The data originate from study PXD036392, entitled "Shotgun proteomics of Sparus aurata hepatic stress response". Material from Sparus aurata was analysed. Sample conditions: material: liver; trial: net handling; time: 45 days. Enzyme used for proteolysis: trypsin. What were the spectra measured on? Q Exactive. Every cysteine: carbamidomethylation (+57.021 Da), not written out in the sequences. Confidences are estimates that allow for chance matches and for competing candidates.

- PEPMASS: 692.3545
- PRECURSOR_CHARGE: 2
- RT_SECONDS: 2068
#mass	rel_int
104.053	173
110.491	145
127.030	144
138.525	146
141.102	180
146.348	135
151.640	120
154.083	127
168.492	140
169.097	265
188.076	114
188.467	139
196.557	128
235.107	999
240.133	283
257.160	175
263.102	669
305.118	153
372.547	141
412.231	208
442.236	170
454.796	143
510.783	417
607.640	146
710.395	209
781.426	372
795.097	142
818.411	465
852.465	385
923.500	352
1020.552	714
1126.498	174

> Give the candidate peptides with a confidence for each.
DFTPAAAQVAHQK
Estimated probability: 99%

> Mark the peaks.
141.102  int PA-CO
169.097  int PA
235.107  a_2
240.133  int PAA
257.160  y_2-H2O
263.102  b_2
412.231  y_3
510.783  y_10++
710.395  y_6
781.426  y_7
852.465  y_8
923.500  y_9
1020.552  y_10

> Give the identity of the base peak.
What appears at m/z 235.107 is a_2, namely the first 2 residues (DF), charge 1+, minus CO.